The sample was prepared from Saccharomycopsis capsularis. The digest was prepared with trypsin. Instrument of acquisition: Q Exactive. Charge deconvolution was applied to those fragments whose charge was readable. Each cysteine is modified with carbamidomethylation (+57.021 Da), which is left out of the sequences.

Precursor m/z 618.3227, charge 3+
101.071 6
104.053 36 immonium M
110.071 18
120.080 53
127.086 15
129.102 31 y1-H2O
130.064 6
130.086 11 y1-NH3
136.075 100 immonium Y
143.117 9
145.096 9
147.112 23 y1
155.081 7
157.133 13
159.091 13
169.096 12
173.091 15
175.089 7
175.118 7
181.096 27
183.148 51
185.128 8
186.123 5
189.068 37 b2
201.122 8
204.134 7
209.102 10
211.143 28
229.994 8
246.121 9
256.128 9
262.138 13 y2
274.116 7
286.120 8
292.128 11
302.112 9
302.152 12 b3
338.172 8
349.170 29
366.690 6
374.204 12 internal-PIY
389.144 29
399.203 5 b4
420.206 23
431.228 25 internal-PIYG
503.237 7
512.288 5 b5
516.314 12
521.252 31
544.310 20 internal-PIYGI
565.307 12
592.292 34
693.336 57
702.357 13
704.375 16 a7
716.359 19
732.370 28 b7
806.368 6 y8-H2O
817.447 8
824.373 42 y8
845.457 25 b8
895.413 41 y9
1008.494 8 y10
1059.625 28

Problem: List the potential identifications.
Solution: MGLPIYGIIAM[Oxidation]TATAADK - 0.99

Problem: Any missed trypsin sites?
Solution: No missed sites.

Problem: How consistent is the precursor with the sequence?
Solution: Calculated m/z 618.3231 implies an error of -0.6 ppm.

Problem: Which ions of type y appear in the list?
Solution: y1, y2, y8, y9 and y10.

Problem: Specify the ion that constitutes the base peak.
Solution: It is immonium Y at m/z 136.075: the immonium ion of tyrosine.